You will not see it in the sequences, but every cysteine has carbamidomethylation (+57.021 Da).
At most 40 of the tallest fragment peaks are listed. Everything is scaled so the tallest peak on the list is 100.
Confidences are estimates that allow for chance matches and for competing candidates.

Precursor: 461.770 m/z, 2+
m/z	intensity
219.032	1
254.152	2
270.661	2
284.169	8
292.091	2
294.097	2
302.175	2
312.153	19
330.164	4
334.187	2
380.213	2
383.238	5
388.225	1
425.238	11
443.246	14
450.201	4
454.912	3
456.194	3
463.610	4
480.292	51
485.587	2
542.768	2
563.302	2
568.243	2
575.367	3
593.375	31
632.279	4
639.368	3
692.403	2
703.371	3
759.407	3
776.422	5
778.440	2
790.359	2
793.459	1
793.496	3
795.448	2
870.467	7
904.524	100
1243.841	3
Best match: EK(lac)LPVHK
Confidence: long shot, 35%
Could also be: EK(lac)IPVHK (long shot, 35%)
These differ only by I and L, which have the same mass.
Marked peaks (first sequence): 284.169 [y2], 383.238 [y3], 480.292 [y4], 593.375 [y5], 793.496 [y6], 330.164 [b2], 443.246 [b3], 639.368 [b5], 776.422 [b6], 312.153 [b2-H2O], 425.238 [b3-H2O], 759.407 [b6-NH3], 334.187 [PVH internal]

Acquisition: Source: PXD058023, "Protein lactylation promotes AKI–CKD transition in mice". Organism of origin: Mus musculus. The sample: material: kidney. Digestion was done with trypsin. The data come from timsTOF Pro. Charge deconvolution was applied to those fragments whose charge was readable.